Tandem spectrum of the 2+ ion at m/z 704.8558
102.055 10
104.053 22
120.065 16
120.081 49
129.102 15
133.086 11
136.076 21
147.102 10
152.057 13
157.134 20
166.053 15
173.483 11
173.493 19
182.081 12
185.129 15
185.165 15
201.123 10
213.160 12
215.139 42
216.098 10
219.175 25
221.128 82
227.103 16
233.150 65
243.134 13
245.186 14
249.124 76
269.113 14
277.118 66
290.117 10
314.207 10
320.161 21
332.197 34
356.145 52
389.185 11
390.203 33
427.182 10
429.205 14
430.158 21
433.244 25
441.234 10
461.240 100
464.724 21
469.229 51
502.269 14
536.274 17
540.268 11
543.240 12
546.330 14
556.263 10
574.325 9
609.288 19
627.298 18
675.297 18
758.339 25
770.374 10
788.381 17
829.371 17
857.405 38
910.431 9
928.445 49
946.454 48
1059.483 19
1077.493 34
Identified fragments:
mz,ion
120.07,y(1)
233.15,y(2)
249.12,b(2)
320.16,b(3)
675.30,b(6)
788.38,b(7)
946.45,b(9)
1077.49,b(10)
102.06,y(1)-H2O
215.14,y(2)-H2O
314.21,y(3)-H2O
770.37,b(7)-H2O
857.41,b(8)-H2O
928.45,b(9)-H2O
1059.48,b(10)-H2O
221.13,a(2)
185.17,int(VL-CO)
201.12,int(IS)
213.16,int(VL)
227.10,int(PE)
243.13,int(EI)
290.12,int(SAM)
356.15,int(PEE)
389.19,int(SAMV)
427.18,int(APEE)
469.23,int(PEEI)
556.26,int(PEEIS)
627.30,int(PEEISA)
104.05,imm M
120.08,imm F
Sequences that fit:
1. TFAPEEISAMVLT (prob. 99%)
Modifications: none
Chemical formula: C63H101N13O21S
Bond coverage: 8 of 12
From protein: Endoplasmic reticulum chaperone BiP (HSPA5, P11021)
Precursor neutral mass: 1407.697 Da
Residues whose order the peaks leave open: T1-F2, P4-E6, S8-A9

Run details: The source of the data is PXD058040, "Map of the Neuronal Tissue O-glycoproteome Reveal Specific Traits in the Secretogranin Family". The sample originates from Homo sapiens. The proteins were cleaved with trypsin. Mass spectrometer Orbitrap Fusion, fragmentation HCD.